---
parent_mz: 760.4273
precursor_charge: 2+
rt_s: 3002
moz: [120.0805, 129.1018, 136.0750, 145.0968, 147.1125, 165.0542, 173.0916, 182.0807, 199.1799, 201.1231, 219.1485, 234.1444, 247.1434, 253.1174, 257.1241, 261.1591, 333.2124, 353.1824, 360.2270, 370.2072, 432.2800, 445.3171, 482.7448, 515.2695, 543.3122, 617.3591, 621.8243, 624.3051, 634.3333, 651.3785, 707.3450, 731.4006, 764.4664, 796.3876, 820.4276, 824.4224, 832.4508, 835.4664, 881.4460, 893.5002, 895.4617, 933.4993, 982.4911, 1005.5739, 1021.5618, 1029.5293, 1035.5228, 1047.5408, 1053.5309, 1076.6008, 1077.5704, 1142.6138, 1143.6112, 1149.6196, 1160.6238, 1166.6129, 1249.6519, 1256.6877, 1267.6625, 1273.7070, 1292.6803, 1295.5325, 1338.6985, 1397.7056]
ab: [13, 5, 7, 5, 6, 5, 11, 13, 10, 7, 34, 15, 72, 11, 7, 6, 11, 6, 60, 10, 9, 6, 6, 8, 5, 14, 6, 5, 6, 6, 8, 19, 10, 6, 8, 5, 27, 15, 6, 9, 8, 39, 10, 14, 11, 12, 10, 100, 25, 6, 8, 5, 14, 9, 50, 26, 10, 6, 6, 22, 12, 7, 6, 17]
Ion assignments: 147.1125 (y1 +K), 234.1444 (y2 +S), 333.2124 (y3 +V), 432.2800 (y4 +V), 617.3591 (y6 +GQ), 731.4006 (y7 +N), 832.4508 (y8 +T), 933.4993 (y9 +T), 1047.5408 (y10 +N), 1160.6238 (y11 +I), 1273.7070 (y12 +L), 247.1434 (b2 +VF), 360.2270 (b3 +L), 129.1018 (y1-H2O), 543.3122 (y5-NH3), 1029.5293 (y10-H2O), 515.2695 (y10-H2O++), 1142.6138 (y11-H2O), 1256.6877 (y12-NH3), 219.1485 (a2), 261.1591 (FL internal), 120.0805 (immonium F)
Sequence: VFLINTTNGQVVSK
Estimated confidence: very strong, 99%
Chemical formula: C68H114N18O21
Mass error: -0.4 ppm
Protein: Ribulokinase (araB, P63549)
Position in protein: 16-29
Observed mass: 1518.840 Da
Likely also present: EVSEAAVLNANYIK/2 at m/z 760.90, with 835.4664 (y7), 1005.5739 (y9), 1076.6008 (y10), 1292.6803 (y12)

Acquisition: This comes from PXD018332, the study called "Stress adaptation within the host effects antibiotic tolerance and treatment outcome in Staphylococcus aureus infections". Sample origin: Staphylococcus aureus. The sample: extract: insoluble protein fraction, trypsin digest. The digestion used trypsin. Analysis was carried out on Q Exactive.